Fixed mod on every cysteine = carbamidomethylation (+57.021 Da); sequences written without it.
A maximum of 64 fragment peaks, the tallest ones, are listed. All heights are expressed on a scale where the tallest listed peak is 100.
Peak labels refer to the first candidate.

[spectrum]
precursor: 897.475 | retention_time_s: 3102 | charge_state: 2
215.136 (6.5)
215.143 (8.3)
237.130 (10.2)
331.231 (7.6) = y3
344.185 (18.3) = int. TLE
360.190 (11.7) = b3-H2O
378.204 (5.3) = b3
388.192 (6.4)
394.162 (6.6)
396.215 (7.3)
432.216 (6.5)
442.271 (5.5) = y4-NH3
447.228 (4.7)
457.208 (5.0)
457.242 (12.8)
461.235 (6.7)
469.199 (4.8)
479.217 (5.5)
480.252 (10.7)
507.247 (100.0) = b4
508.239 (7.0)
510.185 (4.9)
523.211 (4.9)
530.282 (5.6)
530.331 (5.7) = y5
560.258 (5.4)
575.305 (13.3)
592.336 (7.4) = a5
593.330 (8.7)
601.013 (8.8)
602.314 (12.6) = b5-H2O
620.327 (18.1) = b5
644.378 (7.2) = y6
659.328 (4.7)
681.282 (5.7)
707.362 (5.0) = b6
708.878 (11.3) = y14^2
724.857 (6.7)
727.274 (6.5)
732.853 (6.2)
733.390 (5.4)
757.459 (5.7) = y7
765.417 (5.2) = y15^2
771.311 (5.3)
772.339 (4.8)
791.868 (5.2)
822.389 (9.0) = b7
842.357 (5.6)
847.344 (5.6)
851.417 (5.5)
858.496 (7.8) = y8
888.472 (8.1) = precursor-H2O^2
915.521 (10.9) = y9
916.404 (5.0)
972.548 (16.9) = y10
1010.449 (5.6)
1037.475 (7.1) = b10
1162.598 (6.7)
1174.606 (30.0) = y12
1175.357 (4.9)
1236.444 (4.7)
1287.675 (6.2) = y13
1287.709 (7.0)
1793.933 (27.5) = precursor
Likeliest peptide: YTLEISDGGTINAQALK, 0.99
Modifications: none; Chemical formula: C78H128N20O28; Share of listed intensity explained: 57%; Cleavages seen: 12 of 16; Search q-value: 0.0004; Protein: Citrate synthase (CHLRE_03g149100v5, A0A2K3DVJ7); Taxon: Chlamydomonas reinhardtii; Measured neutral mass: 1792.935 Da

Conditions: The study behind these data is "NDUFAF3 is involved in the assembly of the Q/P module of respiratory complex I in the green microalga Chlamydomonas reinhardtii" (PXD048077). The sample was prepared from Chlamydomonas reinhardtii. Proteins were proteolysed with trypsin. Note that the instrument was Q Exactive.